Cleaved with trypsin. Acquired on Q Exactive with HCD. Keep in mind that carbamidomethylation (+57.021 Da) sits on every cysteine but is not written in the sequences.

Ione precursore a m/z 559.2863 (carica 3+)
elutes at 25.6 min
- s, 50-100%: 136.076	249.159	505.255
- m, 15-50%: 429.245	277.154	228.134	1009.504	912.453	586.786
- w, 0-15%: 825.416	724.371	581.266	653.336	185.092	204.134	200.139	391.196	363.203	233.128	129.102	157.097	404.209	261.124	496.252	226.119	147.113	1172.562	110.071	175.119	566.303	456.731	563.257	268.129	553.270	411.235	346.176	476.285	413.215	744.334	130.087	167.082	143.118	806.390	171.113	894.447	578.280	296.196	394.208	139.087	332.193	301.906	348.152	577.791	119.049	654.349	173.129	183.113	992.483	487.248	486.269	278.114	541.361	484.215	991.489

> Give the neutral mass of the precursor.
Using (m/z − 1.00728) × 3, the mass is 1674.837 Da.

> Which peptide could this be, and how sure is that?
GGIYIYPSTASHPQGK, 99%

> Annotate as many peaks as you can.
imm(H) (110.071), y1-H2O (129.102), y1-NH3 (130.087), imm(Y) (136.076), int GI-CO (143.118), y1 (147.113), int PS-CO (157.097), int PS-H2O (167.082), int GI (171.113), int PS (185.092), a3 (200.139), y2 (204.134), int PQ (226.119), b3 (228.134), int YP-CO (233.128), int IY-CO (249.159), int YP (261.124), int IY (277.154), y3 (332.193), int YPS (348.152), a4 (363.203), b4 (391.196), y8-H2O++ (404.209), y4-H2O (411.235), y8++ (413.215), y4 (429.245), y9++ (456.731), b5-H2O (486.269), y10-H2O++ (496.252), y10++ (505.255), y5 (566.303), y11-NH3++ (578.280), int PSTASH (581.266), y11++ (586.786), y6 (653.336), y7 (724.371), y8 (825.416), y9-H2O (894.447), y9 (912.453), y10-H2O (991.489), y10-NH3 (992.483), y10 (1009.504), y11 (1172.562)

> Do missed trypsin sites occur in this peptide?
No site was missed.

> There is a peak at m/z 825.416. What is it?
Ion y8 is the peak at m/z 825.416: the last 8 residues (TASHPQGK), charge 1+.